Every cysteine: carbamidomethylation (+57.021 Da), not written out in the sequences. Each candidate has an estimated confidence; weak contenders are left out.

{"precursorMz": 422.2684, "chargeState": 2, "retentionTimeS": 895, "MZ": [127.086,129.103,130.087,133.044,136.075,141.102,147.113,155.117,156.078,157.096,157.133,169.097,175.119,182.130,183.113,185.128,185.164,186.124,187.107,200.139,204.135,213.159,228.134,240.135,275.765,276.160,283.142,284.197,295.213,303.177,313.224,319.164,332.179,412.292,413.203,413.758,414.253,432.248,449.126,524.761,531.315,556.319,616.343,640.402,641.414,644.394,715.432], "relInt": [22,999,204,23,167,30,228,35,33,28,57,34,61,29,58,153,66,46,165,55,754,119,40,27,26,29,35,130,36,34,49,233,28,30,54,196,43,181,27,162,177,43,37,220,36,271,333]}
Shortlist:
* KAIVIDGK, 99%
Modified residues: none
Molecular formula: C38H70N10O11
Precursor error: -0.4 ppm
Explained intensity: 82%
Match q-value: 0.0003
From protein: Large ribosomal subunit protein uL13 (rpl13a, Q553M7)
Residues: 5-12
Precursor neutral mass: 842.522 Da
Order taken from the database: none
Annotated peaks:
ion	m/z
y1	147.113
y2	204.135
y3	319.164
y4	432.248
y5	531.315
y6	644.394
y7	715.432
b2	200.139
b3	313.224
b4	412.292
b6	640.402
y1-H2O	129.103
y1-NH3	130.087
y2-H2O	186.124
y2-NH3	187.107
b2-H2O	182.130
b2-NH3	183.113
b3-H2O	295.213
p-NH3 2+	413.758
int. AI-CO	157.133
int. AI	185.128
int. IV-CO	185.164
int. IV	213.159
int. AIV	284.197

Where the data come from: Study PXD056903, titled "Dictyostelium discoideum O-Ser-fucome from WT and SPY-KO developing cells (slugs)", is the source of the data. Sample source (organism): Dictyostelium discoideum. Sample conditions: strain: AX3; genotype: wild type; treatment: immunoprecipitation with anti-O-Ser-fucose antibody; extract: anti-FOS immunoprecipitate. Digestion enzyme: trypsin. Measured on Q Exactive Plus (HCD).